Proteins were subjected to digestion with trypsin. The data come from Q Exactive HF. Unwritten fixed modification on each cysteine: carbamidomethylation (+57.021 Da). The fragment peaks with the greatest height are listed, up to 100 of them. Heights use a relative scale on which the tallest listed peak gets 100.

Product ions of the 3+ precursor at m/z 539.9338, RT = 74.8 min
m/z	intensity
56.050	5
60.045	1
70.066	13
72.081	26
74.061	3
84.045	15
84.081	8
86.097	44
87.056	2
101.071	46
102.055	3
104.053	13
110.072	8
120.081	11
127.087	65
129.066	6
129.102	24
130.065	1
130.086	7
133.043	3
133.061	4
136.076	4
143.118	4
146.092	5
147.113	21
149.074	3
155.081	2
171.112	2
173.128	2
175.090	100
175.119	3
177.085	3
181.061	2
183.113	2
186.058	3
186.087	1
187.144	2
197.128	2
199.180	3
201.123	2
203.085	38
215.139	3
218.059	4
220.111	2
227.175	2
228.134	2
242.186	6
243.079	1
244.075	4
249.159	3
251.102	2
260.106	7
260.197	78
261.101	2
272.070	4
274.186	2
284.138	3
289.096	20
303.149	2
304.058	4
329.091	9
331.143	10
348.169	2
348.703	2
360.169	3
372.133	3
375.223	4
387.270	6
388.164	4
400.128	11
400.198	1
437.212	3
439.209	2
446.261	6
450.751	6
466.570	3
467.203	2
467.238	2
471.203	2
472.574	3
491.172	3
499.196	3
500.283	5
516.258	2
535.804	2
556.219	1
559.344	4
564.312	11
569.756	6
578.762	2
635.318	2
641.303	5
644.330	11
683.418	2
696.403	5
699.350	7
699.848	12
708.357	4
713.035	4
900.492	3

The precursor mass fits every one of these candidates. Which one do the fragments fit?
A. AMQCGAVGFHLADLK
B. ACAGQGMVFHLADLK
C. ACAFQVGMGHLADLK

Answer: A

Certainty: 0.99
Identified fragments: 147.113 (y1); 74.061 (y1^2); 260.197 (y2); 375.223 (y3); 446.261 (y4); 559.344 (y5); 696.403 (y6); 348.703 (y6^2); 900.492 (y8); 450.751 (y8^2); 500.283 (y9^2); 535.804 (y10^2); 564.312 (y11^2); 644.330 (y12^2); 708.357 (y13^2); 472.574 (y13^3); 203.085 (b2); 331.143 (b3); 491.172 (b4); 129.102 (y1-H2O); 130.086 (y1-NH3); 242.186 (y2-H2O); 635.318 (y12-H2O^2); 699.350 (y13-H2O^2); 699.848 (y13-NH3^2); 175.090 (a2); 303.149 (a3); 129.066 (int GA); 143.118 (int AV-CO); 171.112 (int AV); 218.059 (int CG); 228.134 (int GAV); 260.106 (int MQ); 261.101 (int QC-CO); 289.096 (int QC); 388.164 (int CGAV); 437.212 (int HLAD); 72.081 (imm V); 84.045 (imm Q-NH3); 84.081 (imm K-NH3); 86.097 (imm L/I); 101.071 (imm Q); 104.053 (imm M); 110.072 (imm H); 120.081 (imm F); 133.043 (imm C(cam))